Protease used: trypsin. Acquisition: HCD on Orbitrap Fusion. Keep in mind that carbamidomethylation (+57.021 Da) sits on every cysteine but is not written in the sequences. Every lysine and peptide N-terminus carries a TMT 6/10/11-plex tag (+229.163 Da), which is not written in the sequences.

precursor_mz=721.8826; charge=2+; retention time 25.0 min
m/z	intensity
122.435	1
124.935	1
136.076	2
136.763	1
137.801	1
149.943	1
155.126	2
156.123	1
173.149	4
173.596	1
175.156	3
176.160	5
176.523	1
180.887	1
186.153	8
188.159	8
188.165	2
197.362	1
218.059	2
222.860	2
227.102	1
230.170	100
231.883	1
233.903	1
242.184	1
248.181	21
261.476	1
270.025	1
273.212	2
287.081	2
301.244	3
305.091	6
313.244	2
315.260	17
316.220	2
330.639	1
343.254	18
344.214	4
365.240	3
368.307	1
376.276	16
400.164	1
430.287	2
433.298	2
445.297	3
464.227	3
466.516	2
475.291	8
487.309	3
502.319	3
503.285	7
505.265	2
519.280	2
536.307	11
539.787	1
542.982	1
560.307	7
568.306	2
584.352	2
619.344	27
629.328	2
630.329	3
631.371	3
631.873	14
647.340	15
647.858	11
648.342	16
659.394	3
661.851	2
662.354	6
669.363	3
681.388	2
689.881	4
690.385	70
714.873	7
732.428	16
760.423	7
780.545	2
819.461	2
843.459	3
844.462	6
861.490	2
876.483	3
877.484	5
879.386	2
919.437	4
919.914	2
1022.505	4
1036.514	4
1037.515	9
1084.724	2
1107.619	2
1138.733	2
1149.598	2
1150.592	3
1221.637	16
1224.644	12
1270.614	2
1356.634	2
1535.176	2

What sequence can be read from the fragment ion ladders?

The precursor appears at m/z 721.8826 with charge 2+; its neutral mass is 1441.751 Da.

For the b series, read from the N-terminus and start from a proton (1.007):
b1 343.254: +342.247 = L/I with the terminal +229.16
b2 503.285: +160.031 = C(+57.02)
b3 560.307: +57.022 = G
b4 647.340: +87.033 = S
b5 760.423: +113.083 = L/I
Last b ion to whole peptide (MH+, less water): 664.32 = a stretch that the mass alone does not identify

So far the sequence reads LCGSL{664.32}, with masses in place of the unread parts. Read L as L or I.

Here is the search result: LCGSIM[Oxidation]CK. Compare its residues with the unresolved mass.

664.32: M[Oxidation]C[Carbamidomethyl]K[TMT6plex], 664.324 by calculation
Peptide mass: 1441.750 Da (calculated).

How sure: 0.99
Annotation: 376.276 y1 | 536.307 y2 | 343.254 b1 | 503.285 b2 | 560.307 b3 | 647.340 b4 | 760.423 b5 | 519.280 y2-NH3 | 819.461 y5-CH4SO | 876.483 y6-CH4SO | 1036.514 y7-CH4SO | 629.328 b4-H2O | 843.459 b6-CH4SO | 315.260 a1 | 475.291 a2 | 619.344 a4 | 732.428 a5 | 689.881 p-CH4SO++ | 230.170 cleaved tag